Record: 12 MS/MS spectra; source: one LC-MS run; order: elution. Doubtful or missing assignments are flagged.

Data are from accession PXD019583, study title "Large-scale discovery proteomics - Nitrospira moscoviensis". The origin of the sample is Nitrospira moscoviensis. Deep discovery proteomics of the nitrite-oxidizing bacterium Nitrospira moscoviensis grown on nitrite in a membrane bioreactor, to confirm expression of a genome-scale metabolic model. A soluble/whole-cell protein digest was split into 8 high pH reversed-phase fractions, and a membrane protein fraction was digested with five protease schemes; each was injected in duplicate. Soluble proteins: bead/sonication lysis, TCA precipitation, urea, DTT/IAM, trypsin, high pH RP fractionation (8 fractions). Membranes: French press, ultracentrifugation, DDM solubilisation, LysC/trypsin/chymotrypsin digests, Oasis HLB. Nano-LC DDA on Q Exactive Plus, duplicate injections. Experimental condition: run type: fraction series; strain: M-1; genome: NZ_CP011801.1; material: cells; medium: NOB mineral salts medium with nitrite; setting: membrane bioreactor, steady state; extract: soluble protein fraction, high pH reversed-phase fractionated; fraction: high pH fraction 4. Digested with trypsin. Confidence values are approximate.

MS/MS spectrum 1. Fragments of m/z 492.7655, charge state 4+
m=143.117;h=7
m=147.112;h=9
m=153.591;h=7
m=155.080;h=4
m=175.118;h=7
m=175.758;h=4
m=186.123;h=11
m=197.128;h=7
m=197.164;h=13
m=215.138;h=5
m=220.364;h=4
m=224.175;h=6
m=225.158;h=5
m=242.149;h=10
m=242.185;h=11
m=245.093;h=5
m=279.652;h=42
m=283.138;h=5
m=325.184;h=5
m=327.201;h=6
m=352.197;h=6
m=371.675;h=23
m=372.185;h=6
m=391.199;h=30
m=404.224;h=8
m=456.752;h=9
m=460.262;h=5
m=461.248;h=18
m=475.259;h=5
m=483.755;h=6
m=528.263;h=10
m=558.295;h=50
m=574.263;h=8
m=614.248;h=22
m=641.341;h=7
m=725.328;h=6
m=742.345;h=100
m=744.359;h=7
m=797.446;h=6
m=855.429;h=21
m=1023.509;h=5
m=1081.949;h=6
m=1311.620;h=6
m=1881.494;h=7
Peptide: MKN[Deamidated]GSVVRPSPAGKPGGATR
Assignment confidence: 0.70
Competing matches: MKNGSVVRPSPAGKPGGATR isolated at M+1 0.20
Peak labels, taking the likeliest candidate: y1 (175.12), y6^2 (279.65), int PGGA (283.14), y4 (404.22), y5 (461.25), y6 (558.30), y17^2 (797.45)

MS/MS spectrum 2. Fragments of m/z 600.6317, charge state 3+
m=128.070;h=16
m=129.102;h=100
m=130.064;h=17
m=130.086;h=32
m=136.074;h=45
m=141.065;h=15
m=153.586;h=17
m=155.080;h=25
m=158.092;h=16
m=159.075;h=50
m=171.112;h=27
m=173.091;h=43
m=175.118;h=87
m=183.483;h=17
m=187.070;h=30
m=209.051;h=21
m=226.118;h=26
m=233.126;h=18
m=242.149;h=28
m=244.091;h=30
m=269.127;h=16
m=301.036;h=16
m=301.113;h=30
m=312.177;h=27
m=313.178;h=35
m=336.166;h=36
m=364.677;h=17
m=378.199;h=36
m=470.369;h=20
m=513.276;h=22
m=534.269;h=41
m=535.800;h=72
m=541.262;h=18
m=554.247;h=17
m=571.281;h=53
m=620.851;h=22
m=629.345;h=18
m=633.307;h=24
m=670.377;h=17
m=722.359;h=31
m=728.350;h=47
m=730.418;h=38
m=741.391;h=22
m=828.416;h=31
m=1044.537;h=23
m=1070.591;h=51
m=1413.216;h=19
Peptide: RLGEDLGSATAGHMIDR isolated at M+1
Assignment confidence: 0.90
Matched intensity: 27% | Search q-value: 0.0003
Peak labels: y1-17 (158.09), y1 (175.12), y5^2 (336.17), y6^2 (364.68), y4 (534.27), b5-17 (554.25), b5 (571.28), b13^2 (633.31), y6 (728.35), b7 (741.39), b8 (828.42)

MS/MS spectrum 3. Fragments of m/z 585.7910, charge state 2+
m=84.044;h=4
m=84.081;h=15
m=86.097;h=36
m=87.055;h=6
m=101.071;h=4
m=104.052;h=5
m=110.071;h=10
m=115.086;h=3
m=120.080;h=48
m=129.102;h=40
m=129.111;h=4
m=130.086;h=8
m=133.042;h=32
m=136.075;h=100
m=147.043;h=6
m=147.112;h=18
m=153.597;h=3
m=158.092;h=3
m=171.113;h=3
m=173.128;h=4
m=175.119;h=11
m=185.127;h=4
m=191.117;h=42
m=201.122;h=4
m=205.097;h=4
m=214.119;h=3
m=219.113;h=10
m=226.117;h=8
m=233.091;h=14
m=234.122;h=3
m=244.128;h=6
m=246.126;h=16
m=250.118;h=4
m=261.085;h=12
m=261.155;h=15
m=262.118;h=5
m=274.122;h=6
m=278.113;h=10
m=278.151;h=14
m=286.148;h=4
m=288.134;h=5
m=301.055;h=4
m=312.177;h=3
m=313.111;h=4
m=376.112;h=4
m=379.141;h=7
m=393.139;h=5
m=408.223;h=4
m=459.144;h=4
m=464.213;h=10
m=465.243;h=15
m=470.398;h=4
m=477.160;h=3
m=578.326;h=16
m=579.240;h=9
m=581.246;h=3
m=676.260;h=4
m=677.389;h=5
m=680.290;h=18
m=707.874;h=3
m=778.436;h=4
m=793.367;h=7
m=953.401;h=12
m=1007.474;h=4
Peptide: YNDTVLGFNK
Assignment confidence: 0.99
Matched intensity: 56% | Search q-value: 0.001
Peak labels: Imm-K-17 (84.08), Imm-L/I (86.10), Imm-N (87.06), Imm-F (120.08), y1-18 (129.10), y1-17 (130.09), Imm-Y (136.08), y1 (147.11), int LG (171.11), int TV-28 (173.13), int TV (201.12), int GF (205.10), int FN-28 (234.12), y2-17 (244.13), a2 (250.12), b2-17 (261.09), y2 (261.16), int FN (262.12), b2 (278.11), b3-17 (376.11), b3 (393.14), y3 (408.22), y4 (465.24), b4-17 (477.16), y5 (578.33), y6 (677.39), y7 (778.44)

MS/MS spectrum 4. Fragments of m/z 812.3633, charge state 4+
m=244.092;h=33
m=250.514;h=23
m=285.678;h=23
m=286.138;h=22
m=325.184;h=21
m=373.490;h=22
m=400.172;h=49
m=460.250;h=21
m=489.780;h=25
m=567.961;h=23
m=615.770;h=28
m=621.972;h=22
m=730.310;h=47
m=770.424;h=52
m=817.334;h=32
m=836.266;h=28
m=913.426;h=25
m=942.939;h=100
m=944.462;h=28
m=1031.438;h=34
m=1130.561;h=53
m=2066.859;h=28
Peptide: RNADGSESVDQAMPGENGNWSLC[Carbamidomethyl]PQNAGRK isolated at M+1
Assignment confidence: 0.60
Peak labels: int DQ (244.09), b8-18^2 (400.17), b12^2 (615.77), b7 (730.31), y7 (770.42), b8 (817.33), y8-17 (913.43), y17^2 (942.94), b10 (1031.44), y10 (1130.56)

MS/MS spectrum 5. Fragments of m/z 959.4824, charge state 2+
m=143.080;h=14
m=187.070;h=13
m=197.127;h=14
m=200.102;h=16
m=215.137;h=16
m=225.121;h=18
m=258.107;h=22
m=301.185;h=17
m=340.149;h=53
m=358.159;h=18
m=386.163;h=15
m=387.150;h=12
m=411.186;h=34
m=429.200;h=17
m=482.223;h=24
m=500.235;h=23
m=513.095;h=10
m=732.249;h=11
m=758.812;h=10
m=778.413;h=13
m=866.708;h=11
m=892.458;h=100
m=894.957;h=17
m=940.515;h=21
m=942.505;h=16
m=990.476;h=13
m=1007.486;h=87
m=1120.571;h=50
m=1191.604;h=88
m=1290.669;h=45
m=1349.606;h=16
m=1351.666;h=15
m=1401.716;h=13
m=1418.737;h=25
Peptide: ELDAAQVALN[Deamidated]NFSSRPGK
Assignment confidence: 0.98
Matched intensity: 85% | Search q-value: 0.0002
Peak labels: int AA (143.08), int DA (187.07), int AQ (200.10), a2 (215.14), b2-18 (225.12), int DAA (258.11), y3 (301.19), b3-18 (340.15), b3 (358.16), int DAAQ (386.16), b4-18 (411.19), b4 (429.20), b5-18 (482.22), b5 (500.24), y7 (778.41), y8 (892.46), y17^2 (894.96), y9-17 (990.48), y9 (1007.49), y10 (1120.57), y11 (1191.60), y12 (1290.67), y13-17 (1401.72), y13 (1418.74)

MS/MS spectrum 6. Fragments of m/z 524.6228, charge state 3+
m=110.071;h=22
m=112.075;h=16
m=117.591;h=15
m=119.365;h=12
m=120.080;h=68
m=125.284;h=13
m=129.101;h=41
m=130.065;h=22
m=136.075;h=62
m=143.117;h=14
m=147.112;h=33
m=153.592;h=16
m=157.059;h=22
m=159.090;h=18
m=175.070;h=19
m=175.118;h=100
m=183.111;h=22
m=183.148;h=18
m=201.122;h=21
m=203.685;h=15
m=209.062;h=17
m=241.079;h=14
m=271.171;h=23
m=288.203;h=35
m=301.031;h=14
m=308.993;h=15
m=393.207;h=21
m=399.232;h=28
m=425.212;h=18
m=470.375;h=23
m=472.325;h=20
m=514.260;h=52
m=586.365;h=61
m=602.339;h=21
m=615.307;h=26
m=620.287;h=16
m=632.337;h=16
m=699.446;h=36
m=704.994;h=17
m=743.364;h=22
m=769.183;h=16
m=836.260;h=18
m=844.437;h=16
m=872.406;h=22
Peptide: RLEDTQELNALLR isolated at M+1
Assignment confidence: 0.99
Matched intensity: 35% | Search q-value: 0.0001
Peak labels: y1 (175.12), y2 (288.20), b3 (399.23), y4 (472.33), b4 (514.26), y5 (586.37), b5 (615.31), y6 (699.45), b6 (743.36), b7 (872.41)

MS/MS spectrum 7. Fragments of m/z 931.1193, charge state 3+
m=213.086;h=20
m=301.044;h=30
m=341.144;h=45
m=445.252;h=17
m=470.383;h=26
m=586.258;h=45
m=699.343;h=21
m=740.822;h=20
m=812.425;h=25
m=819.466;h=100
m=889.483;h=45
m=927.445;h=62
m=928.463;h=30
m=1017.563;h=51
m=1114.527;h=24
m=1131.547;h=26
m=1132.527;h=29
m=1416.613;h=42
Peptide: QRGEDIIDFGMGNPDQPTPPHIVEK isolated at M+1
Assignment confidence: 0.90
Matched intensity: 72% | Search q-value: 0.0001
Peak labels: int PD (213.09), int PDQ (341.14), int PPHI (445.25), b5 (586.26), b6 (699.34), b7 (812.43), y7 (819.47), b8 (927.45), y9 (1017.56), b10-17 (1114.53), b10 (1131.55), b13-17 (1416.61)

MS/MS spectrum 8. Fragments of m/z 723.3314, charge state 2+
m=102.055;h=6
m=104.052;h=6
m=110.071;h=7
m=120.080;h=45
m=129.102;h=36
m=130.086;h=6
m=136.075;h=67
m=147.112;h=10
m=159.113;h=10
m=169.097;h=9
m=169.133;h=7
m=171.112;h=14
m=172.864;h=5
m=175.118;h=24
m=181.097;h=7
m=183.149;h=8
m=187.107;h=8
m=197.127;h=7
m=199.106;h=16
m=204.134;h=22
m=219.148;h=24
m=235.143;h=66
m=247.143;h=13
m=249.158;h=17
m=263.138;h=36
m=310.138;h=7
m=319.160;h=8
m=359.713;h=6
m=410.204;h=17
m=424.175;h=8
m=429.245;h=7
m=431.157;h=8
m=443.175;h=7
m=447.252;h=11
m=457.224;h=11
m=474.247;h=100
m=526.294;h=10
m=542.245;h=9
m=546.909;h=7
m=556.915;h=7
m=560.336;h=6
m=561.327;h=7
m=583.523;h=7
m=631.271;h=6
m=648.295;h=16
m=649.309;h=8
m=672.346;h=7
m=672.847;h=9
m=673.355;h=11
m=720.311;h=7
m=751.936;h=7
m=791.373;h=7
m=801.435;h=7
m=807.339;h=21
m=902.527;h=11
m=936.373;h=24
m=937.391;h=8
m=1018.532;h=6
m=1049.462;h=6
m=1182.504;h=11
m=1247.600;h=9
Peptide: YVFVESMDPAMR isolated at M+1
Assignment confidence: 0.99
Matched intensity: 55% | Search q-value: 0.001
Peak labels: Imm-E (102.06), Imm-M (104.05), Imm-F (120.08), Imm-Y (136.08), int PA (169.10), y1 (175.12), int VF-28 (219.15), a2 (235.14), int VF (247.14), b2 (263.14), b3 (410.20), int SMDP (431.16), y4-17 (457.22), y4 (474.25), y6 (720.31), y7 (807.34), y8 (936.37), y10 (1182.50)

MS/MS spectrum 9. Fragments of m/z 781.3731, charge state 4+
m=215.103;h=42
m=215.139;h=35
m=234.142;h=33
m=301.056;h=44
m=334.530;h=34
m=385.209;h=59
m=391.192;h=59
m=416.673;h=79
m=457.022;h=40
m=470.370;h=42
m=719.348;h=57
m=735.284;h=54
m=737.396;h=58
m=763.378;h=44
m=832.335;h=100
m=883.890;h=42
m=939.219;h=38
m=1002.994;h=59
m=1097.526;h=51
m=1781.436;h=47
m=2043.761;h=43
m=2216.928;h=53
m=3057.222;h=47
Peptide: MDEPLVFKDPEGHHVSALLATPDNDTDR isolated at M+3
Assignment confidence: 0.60
Peak labels: y3 (391.19), y7^2 (416.67), y6 (735.28), b21^3 (763.38), y7 (832.34)

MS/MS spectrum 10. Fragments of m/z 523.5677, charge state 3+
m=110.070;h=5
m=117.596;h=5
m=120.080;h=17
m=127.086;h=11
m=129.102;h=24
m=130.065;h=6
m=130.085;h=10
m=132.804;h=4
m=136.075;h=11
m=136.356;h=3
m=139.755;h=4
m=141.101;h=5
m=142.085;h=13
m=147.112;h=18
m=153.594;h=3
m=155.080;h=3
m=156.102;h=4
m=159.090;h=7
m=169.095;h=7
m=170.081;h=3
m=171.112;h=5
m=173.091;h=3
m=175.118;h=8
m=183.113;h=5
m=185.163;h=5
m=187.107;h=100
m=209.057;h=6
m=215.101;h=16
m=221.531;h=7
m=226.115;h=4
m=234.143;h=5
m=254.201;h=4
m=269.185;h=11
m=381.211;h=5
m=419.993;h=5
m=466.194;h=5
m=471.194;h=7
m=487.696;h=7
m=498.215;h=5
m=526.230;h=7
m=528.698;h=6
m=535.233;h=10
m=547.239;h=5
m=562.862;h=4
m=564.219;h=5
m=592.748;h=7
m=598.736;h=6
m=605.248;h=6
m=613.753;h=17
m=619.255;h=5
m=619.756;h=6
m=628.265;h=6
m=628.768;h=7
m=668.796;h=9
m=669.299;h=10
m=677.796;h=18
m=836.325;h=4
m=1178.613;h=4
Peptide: DVVADYKFPDFSK with a calcium ion in place of two protons (+37.947 Da) (unlocalised)
Assignment confidence: 0.90
Peak labels: Imm-F (120.08), y1-18 (129.10), y1-17 (130.09), Imm-Y (136.08), y1 (147.11), int VA (171.11), a2 (187.11), b2 (215.10), y2 (234.14), y3 (381.21), y8-18^2 (526.23), y8^2 (535.23), y9^2 (592.75), y10-18^2 (619.26), y10-17^2 (619.76), y10^2 (628.27), y10^2 isotope (628.77), y11-18^2 (668.80), y11-18^2 isotope (669.30), y11^2 (677.80)

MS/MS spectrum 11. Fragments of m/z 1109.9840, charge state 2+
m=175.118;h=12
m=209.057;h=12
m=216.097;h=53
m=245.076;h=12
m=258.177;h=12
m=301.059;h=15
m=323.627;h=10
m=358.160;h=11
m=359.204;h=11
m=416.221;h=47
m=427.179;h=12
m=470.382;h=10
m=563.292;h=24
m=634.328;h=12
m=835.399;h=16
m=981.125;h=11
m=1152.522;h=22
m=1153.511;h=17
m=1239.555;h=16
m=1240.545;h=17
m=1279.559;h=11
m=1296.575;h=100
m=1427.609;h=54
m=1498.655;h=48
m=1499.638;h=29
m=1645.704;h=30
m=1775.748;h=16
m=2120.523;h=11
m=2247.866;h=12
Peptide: TNLDEFAMGSSTENSAFGPSR isolated at M+1
Assignment confidence: 0.99
Matched intensity: 74% | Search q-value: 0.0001
Peak labels: y1 (175.12), b2 (216.10), int DE (245.08), int LDE (358.16), y3 (359.20), y4 (416.22), b4-17 (427.18), y5 (563.29), y6 (634.33), y8 (835.40), y11 (1152.52), y12 (1239.56), y13-17 (1279.56), y13 (1296.58), y14 (1427.61), y15 (1498.66), y16 (1645.70)

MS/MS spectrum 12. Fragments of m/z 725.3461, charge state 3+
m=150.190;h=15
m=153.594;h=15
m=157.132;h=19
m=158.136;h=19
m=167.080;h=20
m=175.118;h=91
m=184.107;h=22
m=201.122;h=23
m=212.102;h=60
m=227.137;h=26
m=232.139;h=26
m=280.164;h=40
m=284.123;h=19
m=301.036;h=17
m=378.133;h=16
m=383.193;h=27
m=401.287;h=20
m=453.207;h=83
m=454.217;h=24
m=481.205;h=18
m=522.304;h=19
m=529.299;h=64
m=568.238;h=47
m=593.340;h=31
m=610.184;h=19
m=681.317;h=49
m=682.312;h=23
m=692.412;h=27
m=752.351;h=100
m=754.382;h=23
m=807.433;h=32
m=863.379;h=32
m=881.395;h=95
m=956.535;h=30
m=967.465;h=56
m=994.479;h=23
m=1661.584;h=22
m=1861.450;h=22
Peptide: GLTIHAVDC[Carbamidomethyl]PNLEALDYDR isolated at M+2
Assignment confidence: 0.55
Competing matches: GLTIHAVDC[Carbamidomethyl]PN[Deamidated]LEALDYDR isolated at M+1 0.40
Peak labels, taking the likeliest candidate: y1 (175.12), int PN-28 (184.11), int PN (212.10), y3 (453.21), b5 (522.30), y4 (568.24), b6 (593.34), y5 (681.32), b7 (692.41), y6 (752.35), b8 (807.43), y7-18 (863.38), y7 (881.40), b9 (967.47), y8 (994.48)